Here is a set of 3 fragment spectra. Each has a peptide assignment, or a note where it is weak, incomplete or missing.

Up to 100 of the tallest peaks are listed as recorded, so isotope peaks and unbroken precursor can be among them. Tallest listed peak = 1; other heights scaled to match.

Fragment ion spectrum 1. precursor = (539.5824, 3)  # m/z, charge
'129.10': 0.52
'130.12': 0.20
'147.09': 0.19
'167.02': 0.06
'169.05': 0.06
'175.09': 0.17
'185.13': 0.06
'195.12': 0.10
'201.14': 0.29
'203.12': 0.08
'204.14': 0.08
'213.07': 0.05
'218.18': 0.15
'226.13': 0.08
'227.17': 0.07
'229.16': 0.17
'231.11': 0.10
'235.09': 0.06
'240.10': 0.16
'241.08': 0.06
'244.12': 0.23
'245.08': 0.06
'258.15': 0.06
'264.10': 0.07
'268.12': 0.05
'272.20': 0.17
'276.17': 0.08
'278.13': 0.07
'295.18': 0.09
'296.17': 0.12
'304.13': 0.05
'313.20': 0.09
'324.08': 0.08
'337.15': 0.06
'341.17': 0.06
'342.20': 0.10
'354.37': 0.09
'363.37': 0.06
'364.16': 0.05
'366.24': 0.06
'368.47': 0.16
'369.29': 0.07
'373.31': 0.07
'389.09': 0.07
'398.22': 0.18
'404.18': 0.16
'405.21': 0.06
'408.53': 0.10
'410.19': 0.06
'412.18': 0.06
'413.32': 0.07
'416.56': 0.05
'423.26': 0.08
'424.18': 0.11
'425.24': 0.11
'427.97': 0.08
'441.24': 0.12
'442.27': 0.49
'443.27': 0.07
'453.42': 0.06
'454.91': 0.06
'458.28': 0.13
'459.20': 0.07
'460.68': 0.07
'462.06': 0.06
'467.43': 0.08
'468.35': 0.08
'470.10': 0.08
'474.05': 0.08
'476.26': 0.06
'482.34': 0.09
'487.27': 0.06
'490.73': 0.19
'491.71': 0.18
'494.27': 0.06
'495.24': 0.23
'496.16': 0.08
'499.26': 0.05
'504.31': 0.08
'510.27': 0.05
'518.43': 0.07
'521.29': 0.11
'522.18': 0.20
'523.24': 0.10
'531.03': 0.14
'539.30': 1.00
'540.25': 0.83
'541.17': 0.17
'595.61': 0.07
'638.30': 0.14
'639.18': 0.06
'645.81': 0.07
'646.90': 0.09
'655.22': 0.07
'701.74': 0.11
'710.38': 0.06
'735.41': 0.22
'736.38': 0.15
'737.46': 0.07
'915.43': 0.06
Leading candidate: VETEKQS[Phospho]PPHGEAK
Match probability: 0.95
Marked peaks:
129.10  y1-H2O
147.09  y1
201.14  a2
218.18  y2
229.16  b2
368.47  y7^2
404.18  y4
405.21  y4 13C
441.24  b8-H3PO4^2 or b4-H2O
638.30  y6
639.18  y6 13C
735.41  y7

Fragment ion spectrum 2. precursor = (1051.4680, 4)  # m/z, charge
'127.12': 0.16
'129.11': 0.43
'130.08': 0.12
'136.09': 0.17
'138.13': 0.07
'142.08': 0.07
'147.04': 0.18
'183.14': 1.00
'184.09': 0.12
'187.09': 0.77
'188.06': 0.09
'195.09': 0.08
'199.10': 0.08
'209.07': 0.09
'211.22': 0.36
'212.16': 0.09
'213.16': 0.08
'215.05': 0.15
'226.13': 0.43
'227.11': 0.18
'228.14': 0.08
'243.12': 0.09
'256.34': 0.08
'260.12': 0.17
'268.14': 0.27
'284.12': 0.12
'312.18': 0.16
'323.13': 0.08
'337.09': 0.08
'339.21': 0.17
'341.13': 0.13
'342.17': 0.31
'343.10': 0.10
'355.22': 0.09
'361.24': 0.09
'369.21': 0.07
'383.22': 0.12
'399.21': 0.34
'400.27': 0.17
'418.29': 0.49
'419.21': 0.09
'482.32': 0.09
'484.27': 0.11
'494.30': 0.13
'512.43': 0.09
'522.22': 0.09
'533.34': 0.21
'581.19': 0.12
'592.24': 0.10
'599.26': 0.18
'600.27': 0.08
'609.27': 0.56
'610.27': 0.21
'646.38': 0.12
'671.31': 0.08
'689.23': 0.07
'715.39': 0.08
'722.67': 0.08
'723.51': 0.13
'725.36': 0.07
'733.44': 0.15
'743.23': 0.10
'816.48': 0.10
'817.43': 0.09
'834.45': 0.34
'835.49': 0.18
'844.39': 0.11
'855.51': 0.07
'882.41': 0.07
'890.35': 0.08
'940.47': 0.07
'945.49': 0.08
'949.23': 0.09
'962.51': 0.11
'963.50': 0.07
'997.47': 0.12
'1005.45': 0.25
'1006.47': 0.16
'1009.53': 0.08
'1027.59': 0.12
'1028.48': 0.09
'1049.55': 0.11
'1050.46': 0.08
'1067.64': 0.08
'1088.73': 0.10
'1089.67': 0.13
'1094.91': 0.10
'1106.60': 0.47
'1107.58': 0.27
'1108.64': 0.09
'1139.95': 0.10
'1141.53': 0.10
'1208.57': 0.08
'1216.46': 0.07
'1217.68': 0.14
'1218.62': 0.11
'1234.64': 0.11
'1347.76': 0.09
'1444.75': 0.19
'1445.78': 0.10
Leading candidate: DVPLGPEDPKEEDGSFDYS[Phospho]DEDNKPLQGSQTSLDGTIK
Match probability: 0.50
Could also be: DVPLGPEDPKEEDGS[Phospho]FDYSDEDNKPLQGSQTSLDGTIK, 0.40; DVPLGPEDPKEEDGSFDY[Phospho]SDEDNKPLQGSQTSLDGTIK, 0.05
Same sequence; the site is what is uncertain.
Marked peaks (first sequence):
129.11  y1-H2O
136.09  Y immonium
147.04  y1
187.09  a2
215.05  b2
243.12  y2-NH3
260.12  y2
284.12  a3
312.18  b3
361.24  y3
418.29  y4
419.21  y4 13C
482.32  b5
533.34  y5
646.38  y6
715.39  y7-H2O
733.44  y7
816.48  y8-H2O
834.45  y8
835.49  y8 13C
945.49  y9-NH3
962.51  y9
963.50  y9 13C
1009.53  y27^3
1106.60  y11
1107.58  y11 13C
1234.64  y12
1347.76  y13
1444.75  y14
1445.78  y14 13C

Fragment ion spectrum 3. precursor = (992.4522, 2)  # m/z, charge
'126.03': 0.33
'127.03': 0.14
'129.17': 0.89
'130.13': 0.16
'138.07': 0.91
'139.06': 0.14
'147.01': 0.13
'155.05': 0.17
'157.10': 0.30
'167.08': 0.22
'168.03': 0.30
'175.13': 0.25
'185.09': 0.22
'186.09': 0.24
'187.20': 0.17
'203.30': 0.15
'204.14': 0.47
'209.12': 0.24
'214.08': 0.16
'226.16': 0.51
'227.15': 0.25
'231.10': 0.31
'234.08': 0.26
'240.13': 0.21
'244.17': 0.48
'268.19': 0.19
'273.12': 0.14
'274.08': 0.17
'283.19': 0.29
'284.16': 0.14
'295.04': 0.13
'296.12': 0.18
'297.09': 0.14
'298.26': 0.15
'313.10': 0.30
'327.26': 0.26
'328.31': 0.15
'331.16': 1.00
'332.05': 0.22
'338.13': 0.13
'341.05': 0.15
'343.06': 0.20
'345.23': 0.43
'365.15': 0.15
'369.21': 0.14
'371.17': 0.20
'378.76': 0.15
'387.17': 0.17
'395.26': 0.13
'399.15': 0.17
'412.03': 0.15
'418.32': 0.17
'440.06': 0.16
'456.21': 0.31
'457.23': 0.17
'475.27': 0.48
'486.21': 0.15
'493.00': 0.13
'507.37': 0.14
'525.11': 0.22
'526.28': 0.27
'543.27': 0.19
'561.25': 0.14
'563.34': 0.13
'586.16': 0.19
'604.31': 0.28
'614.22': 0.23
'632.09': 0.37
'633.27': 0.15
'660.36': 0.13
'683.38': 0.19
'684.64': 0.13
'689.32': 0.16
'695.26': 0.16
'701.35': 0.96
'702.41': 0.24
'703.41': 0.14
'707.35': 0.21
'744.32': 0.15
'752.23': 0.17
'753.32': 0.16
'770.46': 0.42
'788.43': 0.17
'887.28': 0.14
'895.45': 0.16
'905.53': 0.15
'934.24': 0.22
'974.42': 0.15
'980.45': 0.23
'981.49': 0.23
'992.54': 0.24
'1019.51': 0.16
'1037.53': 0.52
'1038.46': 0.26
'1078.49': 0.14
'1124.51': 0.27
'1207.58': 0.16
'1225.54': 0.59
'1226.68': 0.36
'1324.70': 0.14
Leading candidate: not identified

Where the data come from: Source organism: Mus musculus. Tandem mass spectra were obtained on Orbitrap Fusion Lumos. Fragment masses are of low resolution, good to about 0.5 m/z.